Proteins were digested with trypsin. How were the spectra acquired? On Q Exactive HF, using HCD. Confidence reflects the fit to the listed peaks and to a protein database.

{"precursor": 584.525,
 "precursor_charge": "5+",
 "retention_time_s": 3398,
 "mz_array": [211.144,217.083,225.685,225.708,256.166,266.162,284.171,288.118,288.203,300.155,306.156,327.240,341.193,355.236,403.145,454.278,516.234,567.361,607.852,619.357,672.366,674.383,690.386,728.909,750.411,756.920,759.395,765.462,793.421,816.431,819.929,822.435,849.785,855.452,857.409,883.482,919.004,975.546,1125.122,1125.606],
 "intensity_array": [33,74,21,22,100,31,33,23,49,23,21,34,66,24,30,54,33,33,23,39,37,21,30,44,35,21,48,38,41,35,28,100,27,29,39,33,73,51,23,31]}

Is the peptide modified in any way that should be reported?
No, there is none to report.

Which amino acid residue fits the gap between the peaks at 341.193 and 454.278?
Observed 113.085, residue mass 113.084, matched to leucine or isoleucine (L/I).

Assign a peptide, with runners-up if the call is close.
VVGVVSEADLLAKEELRDTEPTLIGHK
How sure: very high

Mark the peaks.
217.08 int. SE; 256.17 b3; 266.16 y2-H2O; 284.17 y2; 288.12 int. SEA; 300.16 int. ADL; 327.24 a4; 341.19 y3; 355.24 b4; 403.15 int. SEAD; 454.28 y4; 567.36 y5; 619.36 int. PTLIGH; 690.39 y12 2+; 750.41 y20 3+; 765.46 y7; 793.42 y21 3+; 822.44 b23 3+; 855.45 y23 3+; 883.48 y15 2+; 919.00 y16 2+; 975.55 y17 2+; 1125.12 y20 2+

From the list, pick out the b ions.
b3, b4 and b23.

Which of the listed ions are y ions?
y2, y3, y4, y5, y7, y12, y15, y16, y17, y20, y21 and y23.

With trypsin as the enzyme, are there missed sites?
2 left uncut: after K13 and R17.